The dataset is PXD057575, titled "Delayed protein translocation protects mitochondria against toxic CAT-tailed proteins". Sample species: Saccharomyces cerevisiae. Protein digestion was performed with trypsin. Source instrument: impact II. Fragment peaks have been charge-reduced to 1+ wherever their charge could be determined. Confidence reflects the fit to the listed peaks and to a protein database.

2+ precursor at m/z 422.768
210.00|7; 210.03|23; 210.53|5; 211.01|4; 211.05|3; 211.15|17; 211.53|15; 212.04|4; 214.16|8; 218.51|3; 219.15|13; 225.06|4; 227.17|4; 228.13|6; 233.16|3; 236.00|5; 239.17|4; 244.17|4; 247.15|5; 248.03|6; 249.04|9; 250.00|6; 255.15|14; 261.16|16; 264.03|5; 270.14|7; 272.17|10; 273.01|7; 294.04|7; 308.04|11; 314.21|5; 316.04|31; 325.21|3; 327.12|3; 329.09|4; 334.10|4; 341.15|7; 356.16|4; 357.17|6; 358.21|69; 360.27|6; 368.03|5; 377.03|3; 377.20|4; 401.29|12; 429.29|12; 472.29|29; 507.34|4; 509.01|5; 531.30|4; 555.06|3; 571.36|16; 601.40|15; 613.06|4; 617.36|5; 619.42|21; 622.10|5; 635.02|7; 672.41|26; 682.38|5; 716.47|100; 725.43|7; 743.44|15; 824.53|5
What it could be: {"IFPLLNK": "weak, 45%"}
Peak assignments:
358.21 b3
261.16 b2
244.17 y4++
233.16 a2